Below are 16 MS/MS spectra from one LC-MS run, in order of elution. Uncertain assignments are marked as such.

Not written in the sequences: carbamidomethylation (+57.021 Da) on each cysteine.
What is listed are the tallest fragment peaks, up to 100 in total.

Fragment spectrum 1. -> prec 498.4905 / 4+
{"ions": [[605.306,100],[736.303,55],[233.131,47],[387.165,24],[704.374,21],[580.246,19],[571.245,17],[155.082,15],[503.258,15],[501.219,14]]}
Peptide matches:
1) RVFSDVKPGTSSGGDHGCK (confidence 60%)
Marked peaks: {"b_5": 605.306, "y_12 3+": 387.165, "b_6": 704.374, "y_12 2+": 580.246, "y_12-H2O 2+": 571.245, "internal-PG": 155.082, "y_4": 501.219}

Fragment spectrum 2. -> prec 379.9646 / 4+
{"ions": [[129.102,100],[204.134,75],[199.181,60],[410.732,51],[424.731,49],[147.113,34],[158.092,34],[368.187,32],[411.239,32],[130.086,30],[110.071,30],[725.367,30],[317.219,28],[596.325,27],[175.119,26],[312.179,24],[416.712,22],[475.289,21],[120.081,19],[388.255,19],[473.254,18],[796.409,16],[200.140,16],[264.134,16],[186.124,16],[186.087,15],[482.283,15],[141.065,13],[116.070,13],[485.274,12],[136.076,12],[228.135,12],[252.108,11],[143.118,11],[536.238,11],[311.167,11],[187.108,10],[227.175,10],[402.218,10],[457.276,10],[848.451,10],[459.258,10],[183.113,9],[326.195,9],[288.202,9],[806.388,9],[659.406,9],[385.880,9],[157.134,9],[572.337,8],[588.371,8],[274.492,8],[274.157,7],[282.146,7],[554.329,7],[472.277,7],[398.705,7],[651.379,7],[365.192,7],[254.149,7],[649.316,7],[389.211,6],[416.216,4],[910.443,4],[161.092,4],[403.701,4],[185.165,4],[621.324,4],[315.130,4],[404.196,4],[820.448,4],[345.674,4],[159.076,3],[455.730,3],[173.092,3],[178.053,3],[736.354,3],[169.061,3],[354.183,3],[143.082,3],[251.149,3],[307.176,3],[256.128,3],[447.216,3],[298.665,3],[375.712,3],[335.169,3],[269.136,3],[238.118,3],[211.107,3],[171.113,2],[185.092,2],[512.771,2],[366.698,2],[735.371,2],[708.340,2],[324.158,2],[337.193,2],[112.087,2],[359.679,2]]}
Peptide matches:
1) AKFHHNIPPSALGK (confidence 99%)
Marked peaks: {"y_1-H2O": 129.102, "y_2": 204.134, "b_7 2+": 424.731, "y_1": 147.113, "b_6 2+": 368.187, "y_1-NH3": 130.086, "immonium H": 110.071, "y_3": 317.219, "y_5": 475.289, "immonium F": 120.081, "y_4": 388.255, "b_8 2+": 473.254, "b_2": 200.140, "internal-PPS-H2O": 264.134, "y_2-H2O": 186.124, "internal-FHHN": 536.238, "b_5 2+": 311.167, "y_2-NH3": 187.108, "y_5-H2O": 457.276, "b_7": 848.451, "b_2-NH3": 183.113, "y_7-H2O 2+": 326.195, "y_6": 572.337, "internal-PPS": 282.146, "y_6-H2O": 554.329, "y_7-H2O": 651.379, "internal-HNI": 365.192, "b_7-NH3 2+": 416.216, "b_5": 621.324, "internal-PSA": 256.128, "precursor-NH3 4+": 375.712, "internal-PSA-H2O": 238.118, "b_6": 735.371, "b_6-NH3 2+": 359.679}
Apparently also in the isolation window: IINAENAVHR (3+), giving y_1 175.119, b_2 227.175, y_2 312.179, y_4 482.283, y_5 596.325, y_6 725.367, y_7 796.409

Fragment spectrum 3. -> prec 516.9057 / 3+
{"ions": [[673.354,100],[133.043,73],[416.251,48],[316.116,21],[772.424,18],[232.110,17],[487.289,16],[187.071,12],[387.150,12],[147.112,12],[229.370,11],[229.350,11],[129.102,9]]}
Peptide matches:
1) MADEAVCVGEAPTAK (confidence 90%)
Marked peaks: {"y_7": 673.354, "immonium C(cam)": 133.043, "y_4": 416.251, "internal-ADE": 316.116, "y_8": 772.424, "y_5": 487.289, "internal-AD": 187.071, "internal-ADEA": 387.150, "y_1": 147.112, "y_1-H2O": 129.102}

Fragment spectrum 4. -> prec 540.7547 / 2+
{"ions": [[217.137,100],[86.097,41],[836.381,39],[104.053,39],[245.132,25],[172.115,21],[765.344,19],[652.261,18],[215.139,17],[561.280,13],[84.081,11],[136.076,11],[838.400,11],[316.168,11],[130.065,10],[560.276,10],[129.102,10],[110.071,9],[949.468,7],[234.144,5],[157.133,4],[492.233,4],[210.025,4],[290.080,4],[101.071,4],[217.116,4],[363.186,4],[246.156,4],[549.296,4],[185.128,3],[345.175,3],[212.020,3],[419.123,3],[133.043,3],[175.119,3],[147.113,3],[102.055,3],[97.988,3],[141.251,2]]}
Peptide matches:
1) MLALCEESK (confidence 99%)
Marked peaks: {"a_2": 217.137, "immonium L/I": 86.097, "y_7": 836.381, "immonium M": 104.053, "b_2": 245.132, "y_6": 765.344, "y_5": 652.261, "immonium K-NH3": 84.081, "b_3": 316.168, "y_1-H2O": 129.102, "y_8": 949.468, "y_2": 234.144, "internal-LA-CO": 157.133, "y_4": 492.233, "internal-CE": 290.080, "y_2-NH3": 217.116, "y_3": 363.186, "internal-LA": 185.128, "y_3-H2O": 345.175, "internal-CEE": 419.123, "immonium C(cam)": 133.043, "y_1": 147.113, "immonium E": 102.055}

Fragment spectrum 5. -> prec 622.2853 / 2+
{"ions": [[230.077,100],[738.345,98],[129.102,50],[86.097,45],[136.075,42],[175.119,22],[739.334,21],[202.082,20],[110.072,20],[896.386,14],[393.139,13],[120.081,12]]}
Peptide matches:
1) DNYLPSTYDR (confidence 90%)
Marked peaks: {"b_2": 230.077, "y_6": 738.345, "immonium L/I": 86.097, "immonium Y": 136.075, "y_1": 175.119, "a_2": 202.082, "b_3": 393.139}

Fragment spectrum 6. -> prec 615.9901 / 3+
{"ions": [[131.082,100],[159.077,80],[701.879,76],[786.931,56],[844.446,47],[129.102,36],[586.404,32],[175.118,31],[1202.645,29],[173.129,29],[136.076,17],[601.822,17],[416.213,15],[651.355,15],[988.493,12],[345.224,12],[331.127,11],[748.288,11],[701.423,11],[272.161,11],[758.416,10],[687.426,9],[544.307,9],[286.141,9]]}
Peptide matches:
1) SADGLTVDKEEDKLGIR (confidence 99%)
Marked peaks: {"a_2": 131.082, "b_2": 159.077, "y_12 2+": 701.879, "y_14 2+": 786.931, "y_15 2+": 844.446, "y_5": 586.404, "y_1": 175.118, "y_10": 1202.645, "y_10 2+": 601.822, "y_11 2+": 651.355, "y_3": 345.224, "b_4": 331.127, "y_6": 701.423, "internal-GLT": 272.161, "y_13 2+": 758.416, "y_9 2+": 544.307, "internal-DGL": 286.141}

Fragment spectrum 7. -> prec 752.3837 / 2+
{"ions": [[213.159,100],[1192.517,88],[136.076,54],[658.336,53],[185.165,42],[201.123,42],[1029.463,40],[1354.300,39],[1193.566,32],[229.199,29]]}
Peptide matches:
1) LVVYGANEPTPMGR (confidence 60%)
Marked peaks: {"b_2": 213.159, "immonium Y": 136.076, "y_6": 658.336, "a_2": 185.165, "y_10": 1029.463}

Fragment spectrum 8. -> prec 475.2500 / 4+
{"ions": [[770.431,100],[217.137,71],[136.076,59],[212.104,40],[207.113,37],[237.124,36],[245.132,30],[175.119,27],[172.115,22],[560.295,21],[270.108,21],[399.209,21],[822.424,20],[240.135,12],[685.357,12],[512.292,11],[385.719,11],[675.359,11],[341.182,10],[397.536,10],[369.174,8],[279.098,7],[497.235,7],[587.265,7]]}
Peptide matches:
1) MLMPNVADQKPITFHR (confidence 90%)
Marked peaks: {"y_6": 770.431, "a_2": 217.137, "internal-PN": 212.104, "b_2": 245.132, "y_1": 175.119, "y_4": 560.295, "y_6 2+": 385.719, "internal-PNVAD": 497.235, "b_5": 587.265}

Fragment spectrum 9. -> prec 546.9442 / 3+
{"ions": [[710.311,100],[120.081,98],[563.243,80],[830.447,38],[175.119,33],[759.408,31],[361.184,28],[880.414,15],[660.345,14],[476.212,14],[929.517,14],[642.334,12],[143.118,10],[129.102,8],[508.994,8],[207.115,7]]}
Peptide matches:
1) KMGIETVAVFSDADR (confidence 99%)
Marked peaks: {"y_6": 710.311, "immonium F": 120.081, "y_5": 563.243, "b_8": 830.447, "y_1": 175.119, "b_7": 759.408, "y_3": 361.184, "y_8": 880.414, "b_6": 660.345, "y_4": 476.212, "b_9": 929.517, "b_6-H2O": 642.334, "b_4-NH3 2+": 207.115}

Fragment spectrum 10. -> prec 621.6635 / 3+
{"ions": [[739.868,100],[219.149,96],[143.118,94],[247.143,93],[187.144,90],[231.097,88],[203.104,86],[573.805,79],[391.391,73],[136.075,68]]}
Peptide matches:
1) GITINAFHLEYETAKR (confidence 60%)
Marked peaks: {"y_12 2+": 739.868, "a_2": 143.118, "y_9 2+": 573.805, "immonium Y": 136.075}

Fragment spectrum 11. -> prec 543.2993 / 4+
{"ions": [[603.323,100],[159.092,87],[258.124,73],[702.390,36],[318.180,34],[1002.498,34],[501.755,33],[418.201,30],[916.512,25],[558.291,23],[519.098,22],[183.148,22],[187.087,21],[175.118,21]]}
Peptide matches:
1) LQKPIAFAWIDNAVGKNER (confidence 90%)
Marked peaks: {"y_5": 603.323, "immonium W": 159.092, "internal-AW": 258.124, "y_6": 702.390, "y_9": 1002.498, "y_9 2+": 501.755, "y_3": 418.201, "y_10 2+": 558.291, "y_1": 175.118}

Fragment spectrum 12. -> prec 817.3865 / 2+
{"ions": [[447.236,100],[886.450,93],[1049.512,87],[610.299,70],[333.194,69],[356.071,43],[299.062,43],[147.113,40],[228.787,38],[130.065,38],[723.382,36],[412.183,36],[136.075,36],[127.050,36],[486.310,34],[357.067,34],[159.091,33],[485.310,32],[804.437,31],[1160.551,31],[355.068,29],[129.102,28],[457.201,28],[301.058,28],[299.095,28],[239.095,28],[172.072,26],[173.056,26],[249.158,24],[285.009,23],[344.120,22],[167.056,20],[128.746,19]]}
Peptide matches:
1) GDGNLQYYLYNWK (confidence 99%)
Marked peaks: {"y_3": 447.236, "y_6": 886.450, "y_7": 1049.512, "y_4": 610.299, "y_2": 333.194, "y_1": 147.113, "y_5": 723.382, "immonium Y": 136.075, "immonium W": 159.091, "y_8-NH3": 1160.551, "y_1-H2O": 129.102, "b_5": 457.201, "internal-GN": 172.072, "b_2": 173.056, "b_4": 344.120}

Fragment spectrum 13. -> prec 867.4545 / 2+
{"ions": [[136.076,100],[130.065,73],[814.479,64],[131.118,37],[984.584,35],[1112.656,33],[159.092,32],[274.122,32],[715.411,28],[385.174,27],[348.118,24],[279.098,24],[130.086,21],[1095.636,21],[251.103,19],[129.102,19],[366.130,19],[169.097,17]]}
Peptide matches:
1) LCGSGFQAVVNAAQAIK (confidence 90%)
Marked peaks: {"y_8": 814.479, "y_10": 984.584, "b_2": 274.122, "y_7": 715.411, "y_1-NH3": 130.086, "y_1-H2O": 129.102}

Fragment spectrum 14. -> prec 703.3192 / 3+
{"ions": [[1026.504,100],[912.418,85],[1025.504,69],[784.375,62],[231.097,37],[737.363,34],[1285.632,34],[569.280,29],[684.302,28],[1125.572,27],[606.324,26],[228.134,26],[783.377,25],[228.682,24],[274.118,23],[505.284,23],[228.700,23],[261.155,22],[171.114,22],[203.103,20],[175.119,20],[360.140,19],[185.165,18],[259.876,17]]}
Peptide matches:
1) GLTEEMYCVLEVDEQHR (confidence 90%)
Marked peaks: {"y_7": 912.418, "y_8": 1025.504, "y_4": 569.280, "y_5": 684.302, "y_6": 783.377, "b_2": 171.114, "y_1": 175.119, "internal-TEE": 360.140}

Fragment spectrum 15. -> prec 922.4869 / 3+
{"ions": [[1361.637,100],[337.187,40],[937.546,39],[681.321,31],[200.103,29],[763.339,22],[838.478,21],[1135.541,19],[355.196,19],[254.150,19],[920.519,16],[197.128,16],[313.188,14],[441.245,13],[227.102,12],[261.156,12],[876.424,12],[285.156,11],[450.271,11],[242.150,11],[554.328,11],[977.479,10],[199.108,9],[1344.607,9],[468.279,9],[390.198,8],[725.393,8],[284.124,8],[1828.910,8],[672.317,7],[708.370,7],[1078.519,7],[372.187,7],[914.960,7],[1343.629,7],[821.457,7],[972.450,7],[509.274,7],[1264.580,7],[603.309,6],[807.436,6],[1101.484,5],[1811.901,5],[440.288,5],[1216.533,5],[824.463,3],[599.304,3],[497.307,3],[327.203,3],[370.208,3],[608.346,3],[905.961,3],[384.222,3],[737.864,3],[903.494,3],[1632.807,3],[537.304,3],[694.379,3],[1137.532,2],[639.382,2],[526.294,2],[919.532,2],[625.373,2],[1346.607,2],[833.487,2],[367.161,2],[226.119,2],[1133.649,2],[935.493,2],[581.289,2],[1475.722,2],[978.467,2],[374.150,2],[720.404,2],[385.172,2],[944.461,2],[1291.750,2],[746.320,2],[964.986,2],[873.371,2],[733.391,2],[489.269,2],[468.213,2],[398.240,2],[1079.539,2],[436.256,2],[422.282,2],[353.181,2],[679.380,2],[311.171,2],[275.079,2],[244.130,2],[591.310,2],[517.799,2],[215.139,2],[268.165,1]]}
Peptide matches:
1) AQIQIGNIVPVGTLPEGTTICNVENK (confidence 99%)
Marked peaks: {"y_12": 1361.637, "b_9": 937.546, "y_12 2+": 681.321, "b_2": 200.103, "y_6": 763.339, "b_8": 838.478, "y_10": 1135.541, "internal-PVGT": 355.196, "internal-PVG": 254.150, "b_9-NH3": 920.519, "internal-VP": 197.128, "b_3": 313.188, "b_4": 441.245, "internal-PE": 227.102, "y_2": 261.156, "y_7": 876.424, "internal-IGN": 285.156, "internal-QI": 242.150, "b_5": 554.328, "y_8": 977.479, "internal-PE-CO": 199.108, "y_12-NH3": 1344.607, "internal-PVGTL": 468.279, "y_3": 390.198, "b_7": 725.393, "internal-PEG": 284.124, "y_17": 1828.910, "y_12-H2O 2+": 672.317, "b_7-NH3": 708.370, "y_9": 1078.519, "y_3-H2O": 372.187, "y_17 2+": 914.960, "y_12-H2O": 1343.629, "b_8-NH3": 821.457, "y_11": 1264.580, "y_5": 603.309, "internal-PEGTTI": 599.304, "internal-NIV": 327.203, "internal-QIQ": 370.208, "y_17-H2O 2+": 905.961, "internal-GNIV": 384.222, "y_13 2+": 737.864, "b_5-NH3": 537.304, "b_9-H2O": 919.532, "internal-CNV": 374.150, "internal-PEGT": 385.172, "y_6-NH3": 746.320, "y_4": 489.269, "internal-IGNI": 398.240, "internal-CN": 275.079, "y_2-NH3": 244.130, "internal-TL": 215.139}

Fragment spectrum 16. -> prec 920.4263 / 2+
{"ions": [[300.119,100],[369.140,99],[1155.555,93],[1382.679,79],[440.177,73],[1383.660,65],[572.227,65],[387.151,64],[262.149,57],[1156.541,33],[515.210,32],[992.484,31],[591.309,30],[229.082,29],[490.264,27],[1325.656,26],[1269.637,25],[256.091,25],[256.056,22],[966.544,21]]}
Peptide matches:
1) (ac)-ADASAGGLYQCLTDISR (confidence 99%)
Marked peaks: {"b_3": 300.119, "b_4-H2O": 369.140, "y_9": 1155.555, "y_12": 1382.679, "b_5-H2O": 440.177, "b_7": 572.227, "b_4": 387.151, "y_2": 262.149, "b_6": 515.210, "y_8": 992.484, "y_5": 591.309, "b_2": 229.082, "y_4": 490.264, "y_11": 1325.656}

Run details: Organism of origin: Caenorhabditis elegans. The study asks how C. elegans encodes a learned salt concentration, and seeks neuronal targets of the kinase PKC-1. Neuron-specific proteins were biotinylated by pan-neuronal TurboID and enriched with streptavidin. Total and phosphopeptide profiles were then compared between pkc-1 loss-of-function mutants and worms expressing gain-of-function pkc-1 pan-neuronally, in triplicate. Proteolysis: trypsin. The instrument was Q Exactive HF, and the fragmentation method was HCD.